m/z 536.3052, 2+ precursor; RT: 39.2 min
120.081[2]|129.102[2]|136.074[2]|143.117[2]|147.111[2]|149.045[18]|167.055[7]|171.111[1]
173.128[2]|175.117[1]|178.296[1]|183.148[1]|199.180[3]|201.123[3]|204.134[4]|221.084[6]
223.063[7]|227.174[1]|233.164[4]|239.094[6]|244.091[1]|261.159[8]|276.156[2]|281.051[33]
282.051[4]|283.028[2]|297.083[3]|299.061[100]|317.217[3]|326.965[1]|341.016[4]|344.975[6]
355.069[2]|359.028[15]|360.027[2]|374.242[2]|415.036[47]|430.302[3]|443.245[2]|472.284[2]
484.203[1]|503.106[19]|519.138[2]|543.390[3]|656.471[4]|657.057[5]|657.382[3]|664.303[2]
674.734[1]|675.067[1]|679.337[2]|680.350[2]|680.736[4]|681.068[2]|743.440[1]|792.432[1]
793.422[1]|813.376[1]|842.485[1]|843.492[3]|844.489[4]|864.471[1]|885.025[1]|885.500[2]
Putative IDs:
#1 GDNELILIGK - fairly high
Mods: none
Error: -1.2 ppm
Matched intensity: 5%
Cleavages seen: 6 of 9
Labelled peaks:
204.13 y2
656.47 y6
543.39 y5
430.30 y4
317.22 y3
129.10 y1-18
147.11 y1

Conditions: Cleaved with trypsin. Fragment spectra were generated by HCD and measured on LTQ Orbitrap Elite.